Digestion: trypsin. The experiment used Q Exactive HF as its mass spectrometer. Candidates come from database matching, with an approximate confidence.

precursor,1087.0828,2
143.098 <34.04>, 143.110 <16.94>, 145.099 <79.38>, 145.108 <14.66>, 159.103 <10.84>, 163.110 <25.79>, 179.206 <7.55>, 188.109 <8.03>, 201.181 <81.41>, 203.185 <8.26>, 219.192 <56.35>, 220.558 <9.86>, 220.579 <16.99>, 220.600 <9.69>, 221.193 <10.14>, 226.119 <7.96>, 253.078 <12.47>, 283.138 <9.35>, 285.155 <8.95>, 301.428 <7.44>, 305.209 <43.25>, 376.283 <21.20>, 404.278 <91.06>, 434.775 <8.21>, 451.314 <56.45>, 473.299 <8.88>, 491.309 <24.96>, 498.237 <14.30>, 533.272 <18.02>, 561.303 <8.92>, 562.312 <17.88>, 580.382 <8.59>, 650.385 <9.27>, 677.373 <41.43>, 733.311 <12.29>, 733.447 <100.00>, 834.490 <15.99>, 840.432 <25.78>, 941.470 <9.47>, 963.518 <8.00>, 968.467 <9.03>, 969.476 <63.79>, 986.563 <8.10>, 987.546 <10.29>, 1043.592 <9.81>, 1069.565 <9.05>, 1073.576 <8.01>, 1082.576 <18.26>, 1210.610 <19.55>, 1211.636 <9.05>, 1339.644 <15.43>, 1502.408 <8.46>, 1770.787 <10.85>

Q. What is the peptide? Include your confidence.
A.
#1 [+304.2054]-VSGEYEIQETPGQK[+304.2054] (99%)

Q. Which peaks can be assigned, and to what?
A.
ion	m/z
y1+	451.314
y4+	733.447
y5+	834.490
b1+	404.278
b2+	491.309
b4+	677.373
b5+	840.432
b6+	969.476
b8+	1210.610
b9+	1339.644
y7-H2O+	1073.576
b2-H2O+	473.299
a1+	376.283
int. PGQ	283.138
intact tag	305.209

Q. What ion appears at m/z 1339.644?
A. Assignment for m/z 1339.644: b9+, i.e. the first 9 residues (VSGEYEIQE), charge 1+.